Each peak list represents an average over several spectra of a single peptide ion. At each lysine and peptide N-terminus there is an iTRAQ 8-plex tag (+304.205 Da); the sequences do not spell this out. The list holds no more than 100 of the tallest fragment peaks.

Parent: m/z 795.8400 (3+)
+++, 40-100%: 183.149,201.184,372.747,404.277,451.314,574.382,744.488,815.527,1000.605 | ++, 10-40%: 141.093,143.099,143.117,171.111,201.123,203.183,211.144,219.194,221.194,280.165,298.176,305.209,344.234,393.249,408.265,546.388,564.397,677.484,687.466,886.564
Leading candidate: VAVLGAAGGIGQPLSLLIK 0.99
Modifications: only the fixed ones
Formula: C96[13C]14H193N27[15N]2O28
Theoretical neutral mass: 2384.4980 Da
Share of listed intensity explained: 75%
Bonds covered: 10 of 18
Taxon: Arabidopsis thaliana
Order not shown by the fragments: A2-V3, I10-L16
Labelled peaks: 574.38 b3; 404.28 b1; 451.31 y1; 183.15 internal PL-CO; 744.49 b5; 1000.61 b9; 815.53 b6; 687.47 b4; 564.40 y2; 298.18 internal PLS; 280.17 internal PLS-H2O; 211.14 internal PL; 677.48 y3; 886.56 b7; 143.12 internal AV-CO; 305.21 intact tag; 546.39 a3; 201.12 internal LS; 171.11 internal AV

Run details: The sample originates from Arabidopsis thaliana. Fragmentation was carried out by HCD.